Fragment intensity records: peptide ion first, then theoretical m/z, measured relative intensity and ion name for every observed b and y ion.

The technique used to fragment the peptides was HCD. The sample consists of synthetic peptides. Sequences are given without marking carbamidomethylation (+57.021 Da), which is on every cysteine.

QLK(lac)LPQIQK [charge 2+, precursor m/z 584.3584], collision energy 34
- 147.11[22] = y1
- 242.15[14] = b2
- 275.17[12] = y2
- 388.26[19] = y3
- 442.27[14] = b3
- 516.31[4] = y4
- 555.35[5] = b4
- 613.37[100] = y5
- 652.40[3] = b5
- 726.45[30] = y6
- 780.46[3] = b6
- 926.57[21] = y7
- 1039.65[2] = y8

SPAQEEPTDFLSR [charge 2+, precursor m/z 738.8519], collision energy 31
- 175.12[12] = y1
- 185.09[30] = b2
- 256.13[17] = b3
- 262.15[13] = y2
- 375.24[12] = y3
- 384.19[18] = b4
- 418.22[4] = y7^2
- 513.23[14] = b5
- 522.30[19] = y4
- 547.26[1] = y9^2
- 611.29[3] = y10^2
- 637.33[5] = y5
- 642.27[11] = b6
- 695.34[12] = y12^2
- 738.38[100] = y6
- 835.43[62] = y7
- 955.40[1] = b9
- 964.47[29] = y8
- 1093.52[30] = y9
- 1102.47[1] = b10
- 1221.57[11] = y10
- 1292.61[17] = y11
- 1302.58[2] = b12

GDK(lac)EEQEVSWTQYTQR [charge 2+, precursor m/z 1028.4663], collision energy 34
- 175.12[57] = y1
- 303.18[13] = y2
- 373.17[64] = b3
- 404.23[36] = y3
- 502.21[19] = b4
- 567.29[21] = y4
- 631.26[9] = b5
- 695.35[18] = y5
- 759.32[7] = b6
- 796.39[46] = y6
- 982.47[27] = y7
- 987.43[14] = b8
- 1069.51[100] = y8
- 1168.57[37] = y9
- 1297.62[30] = y10
- 1425.68[16] = y11
- 1554.72[8] = y12

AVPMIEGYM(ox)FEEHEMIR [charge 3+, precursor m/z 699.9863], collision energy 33
- 171.11[28] = b2
- 175.12[100] = y1
- 268.17[9] = b3
- 288.20[16] = y2
- 343.18[5] = y5^2
- 407.70[5] = y6^2
- 419.24[37] = y3
- 472.22[5] = y7^2
- 545.75[10] = y8^2
- 548.29[37] = y4
- 619.27[22] = y9^2
- 685.35[57] = y5
- 729.31[48] = y11^2
- 793.83[42] = y12^2
- 814.39[57] = y6
- 850.38[51] = y13^2
- 915.90[17] = y14^2
- 943.43[58] = y7
- 964.42[7] = y15^2
- 1090.50[94] = y8
- 1237.53[26] = y9
- 1457.62[20] = y11
- 1586.66[7] = y12

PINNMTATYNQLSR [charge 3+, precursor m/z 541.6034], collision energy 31
- 175.12[100] = y1
- 211.14[7] = b2
- 262.15[17] = y2
- 325.19[5] = b3
- 375.24[17] = y3
- 439.23[28] = b4
- 441.23[14] = y7^2
- 503.29[11] = y4
- 527.27[5] = y9^2
- 570.27[8] = b5
- 617.34[34] = y5
- 671.32[4] = b6
- 742.36[3] = b7
- 763.38[2] = y13^2
- 780.40[16] = y6
- 843.40[5] = b8
- 881.45[7] = y7
- 952.48[7] = y8

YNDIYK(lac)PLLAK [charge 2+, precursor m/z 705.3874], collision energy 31
- 147.11[47] = y1
- 218.15[28] = y2
- 278.11[47] = b2
- 331.23[8] = y3
- 393.14[98] = b3
- 444.32[1] = y4
- 506.22[19] = b4
- 541.37[100] = y5
- 632.33[3] = b10^2
- 669.29[2] = b5
- 741.49[20] = y6
- 904.55[54] = y7
- 966.46[6] = b7
- 1017.63[14] = y8
- 1132.66[6] = y9
- 1192.62[4] = b9
- 1246.70[5] = y10

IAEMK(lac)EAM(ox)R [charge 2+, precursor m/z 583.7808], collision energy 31
- 175.12[60] = y1
- 185.13[100] = b2
- 314.17[42] = b3
- 322.15[15] = y2
- 361.68[13] = y5^2
- 393.19[17] = y3
- 427.20[36] = y6^2
- 491.72[7] = y7^2
- 496.73[5] = b8^2
- 522.23[45] = y4
- 527.24[6] = y8^2
- 722.35[42] = y5
- 774.37[1] = b6
- 853.39[33] = y6
- 982.43[62] = y7
- 1053.47[25] = y8

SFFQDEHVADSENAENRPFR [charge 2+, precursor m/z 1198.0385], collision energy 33
- 175.12[55] = y1
- 419.24[38] = y3
- 689.38[30] = y5
- 821.39[72] = y14^2
- 885.91[81] = y15^2
- 891.36[34] = b7
- 990.43[36] = b8
- 1176.50[66] = b10
- 1219.58[100] = y10